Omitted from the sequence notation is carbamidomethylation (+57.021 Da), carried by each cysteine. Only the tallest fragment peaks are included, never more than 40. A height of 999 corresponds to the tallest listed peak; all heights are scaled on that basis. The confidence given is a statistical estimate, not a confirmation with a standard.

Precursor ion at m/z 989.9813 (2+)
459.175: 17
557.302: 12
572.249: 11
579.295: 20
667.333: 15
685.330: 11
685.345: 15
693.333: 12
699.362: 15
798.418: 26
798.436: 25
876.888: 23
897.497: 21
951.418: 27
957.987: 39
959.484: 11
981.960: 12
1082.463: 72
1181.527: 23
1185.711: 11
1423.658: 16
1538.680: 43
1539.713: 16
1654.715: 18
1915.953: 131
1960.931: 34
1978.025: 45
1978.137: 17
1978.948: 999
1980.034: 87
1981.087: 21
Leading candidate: ILVDDELVMEENERM[Oxidation]K 99%
Chemical formula: C82H139N21O31S2; Calculated mass: 1977.9387 Da; Error: +4.7 ppm; Explained intensity: 71%; Bond coverage: 9 of 15; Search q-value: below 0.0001; Taxon: Chryseobacterium nematophagum; Precursor neutral mass: 1977.948 Da; Residues the ladder does not order: V3-D4, E13-K16
Ion assignments: 579.295 y4, 693.333 y5, 951.418 y7, 1082.463 y8, 1181.527 y9, 1423.658 y11, 1538.680 y12, 876.888 y14(2+), 685.345 b6, 798.418 b7, 897.497 b8, 667.333 b6-H2O, 1978.948 precursor

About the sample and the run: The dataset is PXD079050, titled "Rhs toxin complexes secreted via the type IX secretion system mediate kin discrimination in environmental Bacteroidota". Sampled organism(s): Chryseobacterium nematophagum. Sample conditions: material: culture supernatant (secreted proteins); time: overnight culture; extract: TCA precipitation. Enzyme used for proteolysis: trypsin. Note that the instrument was timsTOF HT.